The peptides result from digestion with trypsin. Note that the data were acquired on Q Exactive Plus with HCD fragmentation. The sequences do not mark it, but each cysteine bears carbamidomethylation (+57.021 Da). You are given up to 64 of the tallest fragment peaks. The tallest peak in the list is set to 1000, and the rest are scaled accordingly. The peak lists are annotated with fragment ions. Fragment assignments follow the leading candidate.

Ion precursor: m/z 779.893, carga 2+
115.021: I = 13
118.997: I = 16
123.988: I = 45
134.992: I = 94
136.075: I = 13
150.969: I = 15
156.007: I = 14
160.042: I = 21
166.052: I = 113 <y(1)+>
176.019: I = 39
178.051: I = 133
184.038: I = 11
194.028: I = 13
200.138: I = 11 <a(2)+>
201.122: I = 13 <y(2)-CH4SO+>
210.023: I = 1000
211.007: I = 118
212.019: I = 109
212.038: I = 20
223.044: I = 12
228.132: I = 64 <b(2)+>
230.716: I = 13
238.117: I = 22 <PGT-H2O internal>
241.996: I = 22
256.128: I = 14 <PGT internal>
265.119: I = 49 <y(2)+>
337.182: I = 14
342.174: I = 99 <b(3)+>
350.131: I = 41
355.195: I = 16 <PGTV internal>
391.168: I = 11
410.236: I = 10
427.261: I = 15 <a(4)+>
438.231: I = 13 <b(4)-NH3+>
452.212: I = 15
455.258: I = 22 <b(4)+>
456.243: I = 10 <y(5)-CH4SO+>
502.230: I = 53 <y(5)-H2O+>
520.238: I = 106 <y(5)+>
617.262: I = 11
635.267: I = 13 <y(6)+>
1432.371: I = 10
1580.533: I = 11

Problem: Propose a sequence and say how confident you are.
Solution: INNLIENIDPGTVM[Oxidation]
Assignment confidence: high, 99%

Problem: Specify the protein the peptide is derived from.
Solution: Serpin A12 (SERPINA12, Q8IW75), residues 189 to 202.

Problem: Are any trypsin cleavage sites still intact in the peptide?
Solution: No.

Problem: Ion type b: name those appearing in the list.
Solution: b2, b3 and b4.